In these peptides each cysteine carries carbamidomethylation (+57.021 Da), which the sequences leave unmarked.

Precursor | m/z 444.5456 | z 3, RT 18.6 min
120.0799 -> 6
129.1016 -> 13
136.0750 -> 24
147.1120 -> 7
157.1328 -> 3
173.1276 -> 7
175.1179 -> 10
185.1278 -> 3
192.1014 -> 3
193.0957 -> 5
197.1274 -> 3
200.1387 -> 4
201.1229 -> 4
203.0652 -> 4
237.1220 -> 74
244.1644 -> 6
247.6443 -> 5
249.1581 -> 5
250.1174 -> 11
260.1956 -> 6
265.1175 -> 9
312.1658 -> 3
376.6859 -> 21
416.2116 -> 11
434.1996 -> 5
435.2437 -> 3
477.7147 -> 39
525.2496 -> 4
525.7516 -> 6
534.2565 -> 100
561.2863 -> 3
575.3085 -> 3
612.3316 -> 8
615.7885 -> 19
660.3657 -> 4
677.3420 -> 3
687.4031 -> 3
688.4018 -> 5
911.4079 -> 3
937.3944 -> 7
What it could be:
- TYISDEEYRR (prob. 99%)
Mods: none; Bonds covered: 8 of 9; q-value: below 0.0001; Source protein: Ubiquitin carboxyl-terminal hydrolase cyk-3 (cyk-3, Q8WT44); Residues: 23-32; Taxon: Caenorhabditis elegans; Residues the ladder does not order: Y8-R9
Matched peaks: 175.1179 y1, 247.6443 y3²⁺, 312.1658 y4²⁺, 376.6859 y5²⁺, 434.1996 y6²⁺, 477.7147 y7²⁺, 534.2565 y8²⁺, 615.7885 y9²⁺, 265.1175 b2, 937.3944 y7-NH3, 525.2496 y8-H2O²⁺, 237.1220 a2, 173.1276 int IS-CO, 201.1229 int IS, 203.0652 int SD, 136.0750 Y immonium

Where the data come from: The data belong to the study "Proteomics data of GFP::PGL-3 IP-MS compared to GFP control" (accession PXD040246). Taxonomy: Caenorhabditis elegans. Embryo extracts incubated with GFP-Trap beads, washed, boiled in SDS buffer, SDS-PAGE and in-gel digestion; nanoLC (C18, 73-min gradient) on Orbitrap Exploris 480 with FAIMS Pro (CV -45/-65), DDA, label-free quantification. Conditions of this sample: material: embryos; treatment: heat stress (26 °C); extract: GFP-Trap immunoprecipitation. Digestion protease: trypsin. Peptides were fragmented with HCD and the spectra were recorded on Orbitrap Exploris 480.